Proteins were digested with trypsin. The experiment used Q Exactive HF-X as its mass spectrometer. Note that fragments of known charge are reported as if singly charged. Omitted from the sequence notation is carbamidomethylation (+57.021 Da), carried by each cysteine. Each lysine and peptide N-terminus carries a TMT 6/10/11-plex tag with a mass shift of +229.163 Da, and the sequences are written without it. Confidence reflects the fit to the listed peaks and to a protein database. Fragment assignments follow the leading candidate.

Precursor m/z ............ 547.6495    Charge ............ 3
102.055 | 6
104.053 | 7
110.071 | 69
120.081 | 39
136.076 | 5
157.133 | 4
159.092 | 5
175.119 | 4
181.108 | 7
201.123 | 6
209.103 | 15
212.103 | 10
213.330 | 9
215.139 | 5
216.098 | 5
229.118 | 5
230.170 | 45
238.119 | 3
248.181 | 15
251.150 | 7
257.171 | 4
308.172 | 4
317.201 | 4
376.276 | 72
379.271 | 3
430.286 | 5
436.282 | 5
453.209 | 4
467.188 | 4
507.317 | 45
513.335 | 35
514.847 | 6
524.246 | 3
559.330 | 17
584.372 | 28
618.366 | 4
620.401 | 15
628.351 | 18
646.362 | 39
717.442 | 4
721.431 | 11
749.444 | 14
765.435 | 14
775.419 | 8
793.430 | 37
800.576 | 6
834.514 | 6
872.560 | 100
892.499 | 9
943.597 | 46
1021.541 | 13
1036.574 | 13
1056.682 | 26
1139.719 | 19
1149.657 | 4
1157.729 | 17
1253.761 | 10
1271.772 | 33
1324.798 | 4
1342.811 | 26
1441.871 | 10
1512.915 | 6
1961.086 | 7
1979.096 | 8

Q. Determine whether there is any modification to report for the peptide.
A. Nope.

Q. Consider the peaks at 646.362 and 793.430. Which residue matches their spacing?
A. Difference 147.068, in line with phenylalanine (F) (residue mass 147.068).

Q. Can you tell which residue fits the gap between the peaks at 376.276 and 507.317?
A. For a gap of 131.041, the match is methionine (M), with residue mass 131.040.

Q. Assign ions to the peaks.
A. 376.276: y1; 230.170: cleaved tag; 507.317: y2; 120.081: imm(F); 646.362: b4; 793.430: b5; 628.351: b4-18; 559.330: b3; 620.401: y3; 749.444: y4; 765.435: a5; 1021.541: b7; 892.499: b6; 775.419: b5-18; 104.053: imm(M); 102.055: imm(E); 430.286: b2; 317.201: b1; 618.366: a4

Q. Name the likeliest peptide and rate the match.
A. SLESFVELMK
Assignment confidence: 99%

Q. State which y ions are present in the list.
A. y1, y2, y3 and y4.

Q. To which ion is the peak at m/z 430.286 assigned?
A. The signal at m/z 430.286 is annotated b2: the first 2 residues (SL), charge 1+.